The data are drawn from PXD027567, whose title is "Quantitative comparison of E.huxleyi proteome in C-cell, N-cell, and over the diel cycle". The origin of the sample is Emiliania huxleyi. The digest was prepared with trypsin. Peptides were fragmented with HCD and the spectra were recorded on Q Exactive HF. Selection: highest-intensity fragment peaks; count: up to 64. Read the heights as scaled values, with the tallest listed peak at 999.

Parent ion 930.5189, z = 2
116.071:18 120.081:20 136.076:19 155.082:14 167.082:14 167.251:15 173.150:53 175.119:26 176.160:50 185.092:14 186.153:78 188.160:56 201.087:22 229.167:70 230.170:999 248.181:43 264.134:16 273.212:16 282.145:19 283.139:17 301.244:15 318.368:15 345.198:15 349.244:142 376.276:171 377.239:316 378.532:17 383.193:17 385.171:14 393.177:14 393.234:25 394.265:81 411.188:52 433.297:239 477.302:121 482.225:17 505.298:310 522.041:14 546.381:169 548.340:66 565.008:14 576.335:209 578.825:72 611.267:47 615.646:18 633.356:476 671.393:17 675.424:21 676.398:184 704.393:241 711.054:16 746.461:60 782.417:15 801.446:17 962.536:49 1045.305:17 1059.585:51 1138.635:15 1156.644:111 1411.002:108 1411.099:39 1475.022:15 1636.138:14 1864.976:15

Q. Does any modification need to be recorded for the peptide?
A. Affirmative: a TMT 6/10/11-plex tag on the N-terminus and a TMT 6/10/11-plex tag on K14.

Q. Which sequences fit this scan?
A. [TMT6plex]-FQAGAPPSEAELGK[TMT6plex]
Confidence: secure, 99%

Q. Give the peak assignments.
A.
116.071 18 unknown
120.081 20 immonium F
136.076 19 unknown
155.082 14 unknown
167.082 14 int. PS-H2O
167.251 15 unknown
173.150 53 unknown
175.119 26 unknown
176.160 50 unknown
185.092 14 int. PS
186.153 78 unknown
188.160 56 unknown
201.087 22 int. EA
229.167 70 unknown
230.170 999 tag ion
248.181 43 unknown
264.134 16 int. PPS-H2O
273.212 16 unknown
282.145 19 int. PPS
283.139 17 unknown
301.244 15 unknown
318.368 15 unknown
345.198 15 unknown
349.244 142 a1
376.276 171 y1
377.239 316 b1
378.532 17 unknown
383.193 17 unknown
385.171 14 int. PSEA
393.177 14 unknown
393.234 25 unknown
394.265 81 unknown
411.188 52 int. PPSE
433.297 239 y2
477.302 121 a2
482.225 17 int. PPSEA
505.298 310 b2
522.041 14 unknown
546.381 169 y3
548.340 66 a3
565.008 14 unknown
576.335 209 b3
578.825 72 y9++
611.267 47 int. PPSEAE
615.646 18 unknown
633.356 476 b4
671.393 17 unknown
675.424 21 y4
676.398 184 a5
704.393 241 b5
711.054 16 unknown
746.461 60 y5
782.417 15 unknown
801.446 17 b6
962.536 49 y7
1045.305 17 unknown
1059.585 51 y8
1138.635 15 y9-H2O
1156.644 111 y9
1411.002 108 unknown
1411.099 39 unknown
1475.022 15 unknown
1636.138 14 unknown
1864.976 15 unknown

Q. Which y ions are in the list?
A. y1, y2, y3, y4, y5, y7, y8 and y9.

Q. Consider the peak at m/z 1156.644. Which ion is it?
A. mz=1156.644; ion=y9; description=the last 9 residues (PPSEAELGK), charge 1+

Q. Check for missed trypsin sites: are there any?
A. No missed cleavages.

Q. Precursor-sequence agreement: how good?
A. With a calculated m/z of 930.5170, the error comes to +2.0 ppm.